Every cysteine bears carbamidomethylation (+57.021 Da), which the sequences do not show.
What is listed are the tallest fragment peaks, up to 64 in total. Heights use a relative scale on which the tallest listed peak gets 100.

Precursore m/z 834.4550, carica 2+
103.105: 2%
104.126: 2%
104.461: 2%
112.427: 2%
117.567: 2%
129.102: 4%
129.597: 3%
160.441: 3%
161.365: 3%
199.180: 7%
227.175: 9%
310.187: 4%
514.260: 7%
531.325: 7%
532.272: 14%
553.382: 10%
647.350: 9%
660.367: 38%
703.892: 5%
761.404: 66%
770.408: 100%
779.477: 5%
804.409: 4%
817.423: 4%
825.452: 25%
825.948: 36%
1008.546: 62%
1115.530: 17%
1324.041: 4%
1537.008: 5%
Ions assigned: 761.40 b13++ | 1008.55 b9 | 660.37 y5 | 825.95 parent-NH3++ | 825.45 parent-H2O++ | 1115.53 y9 | 553.38 b5 | 227.18 b2 | 647.35 b11++ | 514.26 int(DERL) | 531.33 y4 | 199.18 a2 | 779.48 b7 | 703.89 b12++ | 129.10 y1-H2O
Top candidate: IIVARPENDERLDK
Confidence: 99%
Calculated monoisotopic mass: 1666.9002 Da | Precursor mass error: -2.9 ppm | Explained intensity: 67% | Precursor neutral mass: 1666.895 Da

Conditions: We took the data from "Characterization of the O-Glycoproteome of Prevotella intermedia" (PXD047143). Species sampled: Prevotella intermedia ATCC 25611 = DSM 20706. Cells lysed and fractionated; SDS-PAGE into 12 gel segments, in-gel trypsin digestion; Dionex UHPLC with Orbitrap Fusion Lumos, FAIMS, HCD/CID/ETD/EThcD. Sample details: strain: ATCC 25611. Protein cleavage by trypsin. Instrument for these spectra: Orbitrap Fusion Lumos.